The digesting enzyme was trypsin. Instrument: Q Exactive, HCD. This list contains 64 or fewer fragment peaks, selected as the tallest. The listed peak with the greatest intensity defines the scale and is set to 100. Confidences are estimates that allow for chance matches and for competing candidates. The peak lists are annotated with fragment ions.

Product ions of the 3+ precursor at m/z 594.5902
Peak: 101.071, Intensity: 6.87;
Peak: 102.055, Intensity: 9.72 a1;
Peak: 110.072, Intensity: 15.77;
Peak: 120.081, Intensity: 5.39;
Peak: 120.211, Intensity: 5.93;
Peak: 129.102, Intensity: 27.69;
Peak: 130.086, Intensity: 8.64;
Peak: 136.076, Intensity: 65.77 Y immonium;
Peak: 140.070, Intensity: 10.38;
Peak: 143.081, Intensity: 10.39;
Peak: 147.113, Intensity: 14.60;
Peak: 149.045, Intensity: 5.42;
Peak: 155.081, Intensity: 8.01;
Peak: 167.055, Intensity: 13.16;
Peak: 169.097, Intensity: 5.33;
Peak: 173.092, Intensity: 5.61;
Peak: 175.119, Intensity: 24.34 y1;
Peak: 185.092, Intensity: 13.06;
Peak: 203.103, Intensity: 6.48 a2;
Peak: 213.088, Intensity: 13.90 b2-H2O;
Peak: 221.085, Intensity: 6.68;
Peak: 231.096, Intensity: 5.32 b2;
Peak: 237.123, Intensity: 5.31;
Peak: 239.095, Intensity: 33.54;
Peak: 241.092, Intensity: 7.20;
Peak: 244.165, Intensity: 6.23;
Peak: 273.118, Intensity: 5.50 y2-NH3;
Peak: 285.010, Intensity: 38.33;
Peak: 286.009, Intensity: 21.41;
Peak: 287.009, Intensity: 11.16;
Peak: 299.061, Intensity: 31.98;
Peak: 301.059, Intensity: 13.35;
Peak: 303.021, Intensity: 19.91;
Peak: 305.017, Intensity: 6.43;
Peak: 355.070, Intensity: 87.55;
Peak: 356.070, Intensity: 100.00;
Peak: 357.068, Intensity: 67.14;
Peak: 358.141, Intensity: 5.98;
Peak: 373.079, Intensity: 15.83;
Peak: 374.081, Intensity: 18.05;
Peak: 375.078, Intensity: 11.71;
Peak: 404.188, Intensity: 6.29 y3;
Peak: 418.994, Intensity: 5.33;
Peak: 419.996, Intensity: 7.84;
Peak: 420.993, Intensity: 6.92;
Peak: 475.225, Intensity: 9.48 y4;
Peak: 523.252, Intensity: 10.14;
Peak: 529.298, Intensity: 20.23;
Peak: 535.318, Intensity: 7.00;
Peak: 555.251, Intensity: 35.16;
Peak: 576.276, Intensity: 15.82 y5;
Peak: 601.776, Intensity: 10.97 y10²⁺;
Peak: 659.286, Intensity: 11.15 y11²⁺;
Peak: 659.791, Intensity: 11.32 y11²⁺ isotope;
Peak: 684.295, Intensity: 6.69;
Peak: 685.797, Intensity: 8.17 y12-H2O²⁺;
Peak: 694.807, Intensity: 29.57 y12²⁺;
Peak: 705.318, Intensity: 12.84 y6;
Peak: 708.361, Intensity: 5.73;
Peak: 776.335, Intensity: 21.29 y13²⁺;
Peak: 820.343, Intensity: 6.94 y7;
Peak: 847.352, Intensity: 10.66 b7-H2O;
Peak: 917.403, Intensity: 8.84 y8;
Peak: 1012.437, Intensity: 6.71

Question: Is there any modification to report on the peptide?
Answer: None to report.

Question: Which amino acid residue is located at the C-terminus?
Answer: R = arginine.

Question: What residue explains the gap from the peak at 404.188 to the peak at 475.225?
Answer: Spacing 71.037 -> alanine (A), residue mass 71.037.

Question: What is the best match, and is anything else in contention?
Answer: ETYADREPDETANDR, probability 99%